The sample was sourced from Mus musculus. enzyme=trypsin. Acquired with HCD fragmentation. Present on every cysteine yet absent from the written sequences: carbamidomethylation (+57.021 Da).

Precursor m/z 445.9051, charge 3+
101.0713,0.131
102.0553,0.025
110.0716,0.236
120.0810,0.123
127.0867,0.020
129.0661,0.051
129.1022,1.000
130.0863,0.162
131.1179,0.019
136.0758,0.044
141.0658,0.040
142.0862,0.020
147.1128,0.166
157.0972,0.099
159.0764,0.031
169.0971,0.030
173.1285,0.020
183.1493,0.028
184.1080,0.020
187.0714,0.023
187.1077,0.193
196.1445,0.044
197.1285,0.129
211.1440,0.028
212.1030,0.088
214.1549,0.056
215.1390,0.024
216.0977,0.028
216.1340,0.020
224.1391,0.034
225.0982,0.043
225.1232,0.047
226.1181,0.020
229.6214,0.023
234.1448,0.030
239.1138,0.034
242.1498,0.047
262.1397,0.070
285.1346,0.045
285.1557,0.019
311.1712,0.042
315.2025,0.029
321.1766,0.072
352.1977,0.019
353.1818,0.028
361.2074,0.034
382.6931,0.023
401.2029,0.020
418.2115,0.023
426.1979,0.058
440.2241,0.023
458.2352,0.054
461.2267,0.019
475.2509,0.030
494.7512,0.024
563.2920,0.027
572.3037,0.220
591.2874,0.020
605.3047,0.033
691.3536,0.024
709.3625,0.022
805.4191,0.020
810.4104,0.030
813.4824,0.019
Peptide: GVQLQTHPNVDK
Posterior probability: 99%
Other possibilities: none
Elemental formula: C57H94N18O19; Theoretical neutral mass: 1334.6943 Da; Share of listed intensity explained: 62%; Source protein: Coatomer subunit delta (Arcn1, Q5XJY5); Organism: Mus musculus; Residues the ladder does not order: G1-V2, L4-Q5
Explained peaks: 101.0713 [imm Q] | 110.0716 [imm H] | 129.1022 [a2] | 130.0863 [y1-NH3] | 147.1128 [y1] | 157.0972 [b2] | 184.1080 [int PN-CO] | 212.1030 [int PN] | 214.1549 [int QL-CO] | 239.1138 [int TH] | 242.1498 [int QL] | 262.1397 [y2] | 285.1557 [b3] | 311.1712 [int PNV] | 361.2074 [y3] | 426.1979 [int PNVD] | 461.2267 [y8-NH3(2+)] | 475.2509 [y4] | 572.3037 [y5] | 691.3536 [y6-H2O] | 709.3625 [y6] | 810.4104 [y7]
Probably mixed in: DVKGESLFHSSK [z=3] - 234.1448 [y2] | 321.1766 [y3] | 458.2352 [y4] | 605.3047 [y5] | 805.4191 [y7]